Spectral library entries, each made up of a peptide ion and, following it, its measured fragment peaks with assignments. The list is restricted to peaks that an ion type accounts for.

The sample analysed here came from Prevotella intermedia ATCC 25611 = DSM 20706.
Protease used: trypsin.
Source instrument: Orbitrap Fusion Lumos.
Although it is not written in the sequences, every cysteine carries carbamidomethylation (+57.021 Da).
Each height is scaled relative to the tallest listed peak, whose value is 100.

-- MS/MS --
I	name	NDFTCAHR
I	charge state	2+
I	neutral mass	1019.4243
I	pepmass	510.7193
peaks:
(87.06 19) a1
(88.04 22) immonium D
(110.07 7) immonium H
(112.09 5) immonium R-NH3
(120.08 57) immonium F
(158.09 4) y1-NH3
(175.12 38) y1
(202.08 31) a2
(212.07 5) b2-H2O
(213.05 6) b2-NH3
(221.13 7) internal-FT-CO
(230.08 70) b2
(249.12 6) internal-FT
(272.13 5) y4++
(312.18 21) y2
(322.65 11) y5++
(360.12 6) b3-NH3
(377.15 21) b3
(383.22 31) y3
(387.18 7) y6-H2O++
(396.18 17) y6++
(444.69 4) y7-H2O++
(453.70 7) y7++
(502.21 8) precursor-NH3++
(526.22 5) y4-NH3
(543.25 65) y4
(644.29 100) y5
(774.34 4) y6-NH3
(791.36 60) y6
(906.39 10) y7
(907.39 10) y7 iso1
Probability correct: 99%

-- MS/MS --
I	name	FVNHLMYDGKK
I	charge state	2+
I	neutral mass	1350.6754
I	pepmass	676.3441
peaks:
(110.07 26) immonium H
(120.08 57) immonium F
(129.10 96) y1-H2O
(130.09 28) y1-NH3
(136.08 5) immonium Y
(147.11 57) y1
(186.12 41) internal-GK
(219.15 100) a2
(223.16 6) internal-HL-CO
(224.11 14) internal-NH-CO
(247.14 38) b2
(251.15 12) internal-HL
(252.11 33) internal-NH
(275.21 11) y2
(301.15 7) internal-DGK
(332.23 67) y3
(351.18 6) internal-VNH
(361.19 16) b3
(365.19 26) internal-NHL
(447.26 16) y4
(470.25 46) a4
(496.25 17) y8++
(496.76 20) y8++ iso1
(498.25 38) b4
(544.76 19) y9-NH3++
(553.28 38) y9++
(553.78 41) y9++ iso1
(583.34 26) a5
(594.30 11) b5-NH3
(602.81 17) y10++
(610.32 29) y5
(611.33 57) b5
(667.34 10) precursor-H2O++
(667.84 24) precursor-NH3++
(723.35 5) y6-H2O
(725.35 5) b6-NH3
(741.36 76) y6
(854.44 68) y7
(905.43 13) b7
(991.50 36) y8
(1020.46 25) b8
(1077.48 13) b9
(1088.53 11) y9-NH3
(1105.55 39) y9
(1205.58 9) b10
(1206.58 10) b10 iso1
Probability correct: 99%